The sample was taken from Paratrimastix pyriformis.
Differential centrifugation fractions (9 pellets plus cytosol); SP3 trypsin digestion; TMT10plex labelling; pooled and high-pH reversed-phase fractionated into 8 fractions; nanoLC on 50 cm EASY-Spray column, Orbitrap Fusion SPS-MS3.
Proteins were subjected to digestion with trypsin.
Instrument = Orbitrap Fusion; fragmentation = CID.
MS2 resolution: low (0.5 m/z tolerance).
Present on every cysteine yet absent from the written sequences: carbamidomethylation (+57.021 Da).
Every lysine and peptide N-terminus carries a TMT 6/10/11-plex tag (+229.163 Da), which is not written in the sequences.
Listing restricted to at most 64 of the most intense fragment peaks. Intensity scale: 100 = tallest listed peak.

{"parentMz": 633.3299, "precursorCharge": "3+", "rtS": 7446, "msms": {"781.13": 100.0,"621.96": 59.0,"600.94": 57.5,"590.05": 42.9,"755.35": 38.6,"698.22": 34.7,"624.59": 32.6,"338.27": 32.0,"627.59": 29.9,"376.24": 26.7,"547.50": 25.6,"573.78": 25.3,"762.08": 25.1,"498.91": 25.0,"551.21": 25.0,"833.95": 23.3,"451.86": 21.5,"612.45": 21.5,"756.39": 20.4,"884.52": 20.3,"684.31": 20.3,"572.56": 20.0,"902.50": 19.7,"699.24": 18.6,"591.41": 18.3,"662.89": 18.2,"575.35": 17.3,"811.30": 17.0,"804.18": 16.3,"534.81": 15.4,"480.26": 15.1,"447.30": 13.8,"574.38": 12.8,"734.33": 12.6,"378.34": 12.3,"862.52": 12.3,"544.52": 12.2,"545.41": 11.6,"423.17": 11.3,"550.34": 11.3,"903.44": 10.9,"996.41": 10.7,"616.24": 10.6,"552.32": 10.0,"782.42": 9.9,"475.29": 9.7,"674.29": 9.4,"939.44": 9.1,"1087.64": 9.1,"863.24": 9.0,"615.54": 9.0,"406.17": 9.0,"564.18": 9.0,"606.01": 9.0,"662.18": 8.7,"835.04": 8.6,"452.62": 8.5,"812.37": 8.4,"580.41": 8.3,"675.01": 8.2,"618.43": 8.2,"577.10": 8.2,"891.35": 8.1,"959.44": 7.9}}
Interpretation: DLPEAFGQLM[Oxidation]NVYR, very high
Chemical formula: C82[13C]4H133N20[15N]O25S | Theoretical neutral mass: 1896.9607 Da | Intensity explained: 46% | Backbone bonds with an ion: 9 of 13 | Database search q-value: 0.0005 | Protein: Pyruvate, phosphate dikinase (PPDK, A0SNX6) | Location: 291-304 | Taxon: Paratrimastix pyriformis | Precursor neutral mass: 1896.968 Da | Stretches of unproven order: D1-E4, N11-V12
Peaks accounted for: 338.27 y2+, 406.17 y6++, 480.26 b7++, 498.91 y8++, 544.52 b8++, 551.21 y4+, 552.32 y4+ M+1, 600.94 b9++, 627.59 precursor-H2O+++, 674.29 b10++, 684.31 b4+, 698.22 y5+, 699.24 y5+ M+1, 755.35 b5+, 756.39 b5+ M+1, 781.13 b12++, 811.30 y6+, 812.37 y6+ M+1, 862.52 b13++, 902.50 b6+, 903.44 b6+ M+1, 939.44 y7+, 959.44 b7+, 996.41 y8+